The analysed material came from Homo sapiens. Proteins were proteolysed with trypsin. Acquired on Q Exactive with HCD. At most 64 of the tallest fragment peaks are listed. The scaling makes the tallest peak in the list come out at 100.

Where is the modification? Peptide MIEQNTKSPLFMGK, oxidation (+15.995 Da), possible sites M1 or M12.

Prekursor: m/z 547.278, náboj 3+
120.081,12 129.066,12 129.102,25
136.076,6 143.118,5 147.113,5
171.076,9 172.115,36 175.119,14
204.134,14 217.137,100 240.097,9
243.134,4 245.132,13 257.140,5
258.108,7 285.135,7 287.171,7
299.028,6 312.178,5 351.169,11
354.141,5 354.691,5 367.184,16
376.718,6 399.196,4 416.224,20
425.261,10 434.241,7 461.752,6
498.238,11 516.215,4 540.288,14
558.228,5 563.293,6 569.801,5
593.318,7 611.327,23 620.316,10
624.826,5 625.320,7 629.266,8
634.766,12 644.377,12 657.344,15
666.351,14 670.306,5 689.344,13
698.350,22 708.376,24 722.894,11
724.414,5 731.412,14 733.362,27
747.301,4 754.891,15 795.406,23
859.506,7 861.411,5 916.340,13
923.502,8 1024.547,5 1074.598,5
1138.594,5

The modification sits at M12, so the peptide is MIEQNTKSPLFM[+15.9949]GK. Agreement with y_5 at 611.327, y_6 at 708.376 and y_7 at 795.406 is found for M12 but not for M1.

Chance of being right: 99%
Assignments: a_2 = 217.137 | y_1-18 = 129.102 | y_6 = 708.376 | y_5 = 611.327 | y_7 = 795.406 | y_12^2+ = 698.350 | y_13^2+ = 754.891 | y_12-64^2+ = 666.351 | y_7-64 = 731.412 | y_2 = 204.134 | b_2 = 245.132 | y_12-18^2+ = 689.344 | y_6-64 = 644.377 | F immonium = 120.081 | y_3 = 351.169 | y_4 = 498.238 | y_13-64^2+ = 722.894 | internal EQ-18 = 240.097 | y_8 = 923.502 | internal EQ = 258.108 | y_11-17^2+ = 625.320 | y_4-64 = 434.241 | y_8-64 = 859.506 | y_3-64 = 287.171 | y_6^2+ = 354.691 | y_10 = 1138.594 | y_11-18^2+ = 624.826 | y_1 = 147.113 | y_10^2+ = 569.801 | y_10-64 = 1074.598 | y_9 = 1024.547 | internal IE = 243.134